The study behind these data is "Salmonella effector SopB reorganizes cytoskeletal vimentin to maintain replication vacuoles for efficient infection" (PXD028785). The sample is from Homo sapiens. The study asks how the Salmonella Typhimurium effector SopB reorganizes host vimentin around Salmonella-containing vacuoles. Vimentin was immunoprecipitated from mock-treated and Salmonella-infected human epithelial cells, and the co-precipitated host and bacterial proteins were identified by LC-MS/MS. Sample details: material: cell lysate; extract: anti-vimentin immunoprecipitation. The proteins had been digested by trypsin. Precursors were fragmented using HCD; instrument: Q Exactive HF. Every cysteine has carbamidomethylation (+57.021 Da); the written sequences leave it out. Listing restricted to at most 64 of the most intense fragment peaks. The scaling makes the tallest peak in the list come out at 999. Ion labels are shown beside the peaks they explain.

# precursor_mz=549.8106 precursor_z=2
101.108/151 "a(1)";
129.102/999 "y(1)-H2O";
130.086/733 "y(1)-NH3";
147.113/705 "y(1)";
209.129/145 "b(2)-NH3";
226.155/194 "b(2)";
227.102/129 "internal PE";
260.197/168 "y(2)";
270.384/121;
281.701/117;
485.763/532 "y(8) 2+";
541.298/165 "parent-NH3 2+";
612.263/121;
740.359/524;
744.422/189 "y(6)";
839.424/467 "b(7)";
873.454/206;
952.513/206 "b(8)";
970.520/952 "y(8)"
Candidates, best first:
1. KPEQVEQLK | 0.99
Modified residues: none | Molecular formula: C48H83N13O16 | Precursor mass error: -1.3 ppm | Matched intensity: 84% | Bond coverage: 5 of 8 | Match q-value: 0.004 | Source protein: Nuclear RNA export factor 1 (NXF1, Q9UBU9) | Taxon: Homo sapiens | Measured neutral mass: 1097.607 Da | Peptide ends: one end was not made by the enzyme | Order not shown by the fragments: Q4-Q7